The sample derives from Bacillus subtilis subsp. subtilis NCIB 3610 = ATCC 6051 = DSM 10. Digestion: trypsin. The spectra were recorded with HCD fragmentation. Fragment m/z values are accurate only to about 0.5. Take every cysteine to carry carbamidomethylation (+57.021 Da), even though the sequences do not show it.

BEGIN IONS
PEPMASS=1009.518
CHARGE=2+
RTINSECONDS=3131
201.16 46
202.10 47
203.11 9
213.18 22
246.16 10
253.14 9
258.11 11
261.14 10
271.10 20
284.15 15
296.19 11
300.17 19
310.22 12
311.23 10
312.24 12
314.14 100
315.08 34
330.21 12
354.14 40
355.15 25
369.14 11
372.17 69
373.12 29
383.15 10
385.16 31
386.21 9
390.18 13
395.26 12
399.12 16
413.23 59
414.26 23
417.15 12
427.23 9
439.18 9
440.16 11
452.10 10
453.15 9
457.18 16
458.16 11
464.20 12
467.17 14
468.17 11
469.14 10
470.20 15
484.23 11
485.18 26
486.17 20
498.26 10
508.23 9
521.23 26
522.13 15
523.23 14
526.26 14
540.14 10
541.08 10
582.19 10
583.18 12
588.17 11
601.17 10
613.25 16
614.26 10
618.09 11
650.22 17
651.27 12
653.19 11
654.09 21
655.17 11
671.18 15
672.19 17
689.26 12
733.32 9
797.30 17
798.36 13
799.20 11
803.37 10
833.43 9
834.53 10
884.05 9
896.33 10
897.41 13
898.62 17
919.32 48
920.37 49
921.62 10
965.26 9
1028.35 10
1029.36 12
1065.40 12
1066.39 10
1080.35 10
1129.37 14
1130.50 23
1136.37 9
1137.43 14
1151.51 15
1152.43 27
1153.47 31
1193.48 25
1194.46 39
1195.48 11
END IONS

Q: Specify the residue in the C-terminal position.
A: It is lysine (K).

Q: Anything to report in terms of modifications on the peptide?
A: No, nothing to report.

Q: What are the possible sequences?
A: TVLVIADLGGCPPHMFYK
Match confidence: 0.99

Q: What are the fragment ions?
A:
| m/z | ion |
|---|---|
| 201.16 | b2 |
| 296.19 | b3-H2O |
| 310.22 | y2 |
| 314.14 | b3 |
| 395.26 | b4-H2O |
| 413.23 | b4 |
| 414.26 | b4+i |
| 439.18 | y3-H2O |
| 440.16 | y3-NH3 |
| 457.18 | y3 |
| 508.23 | b5-H2O |
| 526.26 | b5 |
| 588.17 | y4 |
| 803.37 | y14²⁺ |
| 919.32 | y7 |
| 1136.37 | y9 |
| 1193.48 | y10 |

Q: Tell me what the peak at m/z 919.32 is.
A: m/z 919.32 is assigned as y7, that is, the last 7 residues (PPHMFYK), charge 1+.

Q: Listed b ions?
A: b2, b3, b4 and b5.

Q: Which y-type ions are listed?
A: y2, y3, y4, y7, y9, y10 and y14.